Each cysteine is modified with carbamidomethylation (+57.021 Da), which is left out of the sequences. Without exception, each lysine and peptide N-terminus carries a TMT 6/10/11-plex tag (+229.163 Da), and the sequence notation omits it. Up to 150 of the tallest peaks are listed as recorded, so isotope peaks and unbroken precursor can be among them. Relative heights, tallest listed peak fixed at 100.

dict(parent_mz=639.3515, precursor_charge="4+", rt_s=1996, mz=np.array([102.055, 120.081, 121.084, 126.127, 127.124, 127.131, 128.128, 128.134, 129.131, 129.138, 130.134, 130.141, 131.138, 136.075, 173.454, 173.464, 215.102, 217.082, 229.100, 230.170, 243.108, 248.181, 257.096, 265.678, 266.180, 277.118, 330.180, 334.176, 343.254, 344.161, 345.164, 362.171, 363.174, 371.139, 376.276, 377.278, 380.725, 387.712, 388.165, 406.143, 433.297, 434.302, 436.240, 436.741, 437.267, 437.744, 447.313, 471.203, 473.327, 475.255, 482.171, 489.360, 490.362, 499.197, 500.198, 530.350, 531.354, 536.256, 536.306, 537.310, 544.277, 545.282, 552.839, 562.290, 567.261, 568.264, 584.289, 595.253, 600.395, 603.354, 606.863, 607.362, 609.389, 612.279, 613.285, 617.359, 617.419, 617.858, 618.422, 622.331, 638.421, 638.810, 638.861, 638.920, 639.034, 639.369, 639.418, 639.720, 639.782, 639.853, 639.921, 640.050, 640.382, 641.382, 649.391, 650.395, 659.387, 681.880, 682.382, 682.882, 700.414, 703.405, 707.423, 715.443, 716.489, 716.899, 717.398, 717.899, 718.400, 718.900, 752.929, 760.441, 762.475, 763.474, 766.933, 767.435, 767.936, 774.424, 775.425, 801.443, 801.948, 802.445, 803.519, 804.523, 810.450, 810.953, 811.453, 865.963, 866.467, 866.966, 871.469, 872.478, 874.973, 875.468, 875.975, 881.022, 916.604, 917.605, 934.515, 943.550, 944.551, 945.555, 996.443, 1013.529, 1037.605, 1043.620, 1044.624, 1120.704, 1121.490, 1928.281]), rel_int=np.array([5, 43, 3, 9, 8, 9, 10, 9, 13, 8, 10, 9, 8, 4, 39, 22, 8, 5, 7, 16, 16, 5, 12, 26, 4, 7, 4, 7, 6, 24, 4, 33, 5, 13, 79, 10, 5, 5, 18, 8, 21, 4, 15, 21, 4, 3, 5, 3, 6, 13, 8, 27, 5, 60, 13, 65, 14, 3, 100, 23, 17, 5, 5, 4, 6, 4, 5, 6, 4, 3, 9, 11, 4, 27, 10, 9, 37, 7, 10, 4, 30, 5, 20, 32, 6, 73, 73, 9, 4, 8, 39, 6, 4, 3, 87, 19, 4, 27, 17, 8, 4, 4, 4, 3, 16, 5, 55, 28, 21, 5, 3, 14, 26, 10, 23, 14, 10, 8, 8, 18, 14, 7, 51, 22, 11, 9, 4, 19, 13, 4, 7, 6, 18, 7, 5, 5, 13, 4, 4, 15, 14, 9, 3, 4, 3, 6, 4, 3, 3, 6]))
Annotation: y1 at 376.276 | y3 at 530.350 | b8(2+) at 717.398 | imm F at 120.081 | b8(2+) isotope at 717.899 | b7(2+) at 681.880 | y3(2+) at 265.678 | b9(2+) at 766.933 | y2 at 433.297 | b8(2+) 2nd isotope at 718.400 | b11-H2O(2+) at 865.963 | b11(2+) at 874.973 | b10-H2O(2+) at 801.443 | b7(2+) isotope at 682.382 | cleaved tag at 230.170 | b9(2+) isotope at 767.435 | y3 isotope at 531.354 | b10-H2O(2+) isotope at 801.948 | b11-H2O(2+) isotope at 866.467 | reporter at 129.131 | b10(2+) at 810.450 | y1 isotope at 377.278 | reporter at 130.134 | b9(2+) 2nd isotope at 767.936 | reporter at 128.128 | reporter at 130.141 | b6(2+) at 617.359 | reporter at 128.134 | b10(2+) isotope at 810.953 | reporter at 127.131 | reporter at 126.127 | reporter at 131.138 | reporter at 129.138 | b7(2+) 2nd isotope at 682.882 | reporter at 127.124 | b11(2+) isotope at 875.468 | b6(2+) isotope at 617.858 | b10-H2O(2+) 2nd isotope at 802.445 | b11(2+) 2nd isotope at 875.975 | b5(2+) at 552.839 | imm E at 102.055 | b8(2+) 3rd isotope at 718.900 | b11-H2O(2+) 2nd isotope at 866.966 | y2 isotope at 434.302 | y4 at 659.387 | y3(2+) isotope at 266.180 | b10(2+) 2nd isotope at 811.453 | imm F isotope at 121.084 | y4-H2O at 641.382
Hits: {"KLCLMEEAVSEFEPGK": "secure"}
Modified residues: only the fixed ones | Monoisotopic mass: 2553.3791 Da | Cleavages seen: 11 of 15 | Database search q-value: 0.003 | Organism: Homo sapiens | Precursor neutral mass: 2553.377 Da

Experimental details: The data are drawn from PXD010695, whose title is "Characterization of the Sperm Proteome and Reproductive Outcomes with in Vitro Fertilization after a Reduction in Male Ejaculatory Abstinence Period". The specimen is from Homo sapiens. Digestion was done with trypsin. The measurements used Orbitrap Fusion as the mass spectrometer and HCD for fragmentation.